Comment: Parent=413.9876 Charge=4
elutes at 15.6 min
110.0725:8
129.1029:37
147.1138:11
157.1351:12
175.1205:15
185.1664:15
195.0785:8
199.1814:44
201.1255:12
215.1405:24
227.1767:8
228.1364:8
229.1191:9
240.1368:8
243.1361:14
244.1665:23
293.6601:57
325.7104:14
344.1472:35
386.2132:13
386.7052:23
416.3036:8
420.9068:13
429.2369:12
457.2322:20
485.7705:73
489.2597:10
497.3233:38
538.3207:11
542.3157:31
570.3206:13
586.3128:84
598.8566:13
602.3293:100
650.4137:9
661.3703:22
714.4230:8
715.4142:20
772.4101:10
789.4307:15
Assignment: IDDILISEEKPKPR (prob. 99%)
Modified residues: none | Elemental formula: C73H125N19O24 | Theoretical neutral mass: 1651.9145 Da | Mass error: +4.1 ppm | Explained intensity: 30% | Bonds covered: 7 of 13 | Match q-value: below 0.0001 | Protein match: Uncharacterized protein (DEACI_2617, A0A8S0XC34) | Position in protein: 50-63 | Protein's organism: Acididesulfobacillus acetoxydans | Order taken from the database: I1-D2, S7-K10, P11-P13
Ion assignments: y1 = 175.1205; y4 = 497.3233; y8²⁺ = 485.7705; y9²⁺ = 542.3157; y10²⁺ = 598.8566; b2 = 229.1191; b3 = 344.1472; b4 = 457.2322; b5 = 570.3206; a2 = 201.1255; a4 = 429.2369

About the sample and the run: The biological material was derived from Acididesulfobacillus acetoxydans. Cells sonicated, proteins reduced, alkylated, captured by protein aggregation capture, trypsin digested, C8 cleanup; nanoLC EASY-nLC1000 C18 50 min gradient, Orbitrap Exploris 480 DDA, MaxQuant LFQ. Recorded for this sample: strain: DSM 29876; material: cells; medium: anoxic basal medium with glycerol and yeast extract; time: mid-exponential phase; treatment: nitrate as electron acceptor (20 mM nitrate). Digested with trypsin. How were the spectra acquired? On Orbitrap Exploris 480, using HCD.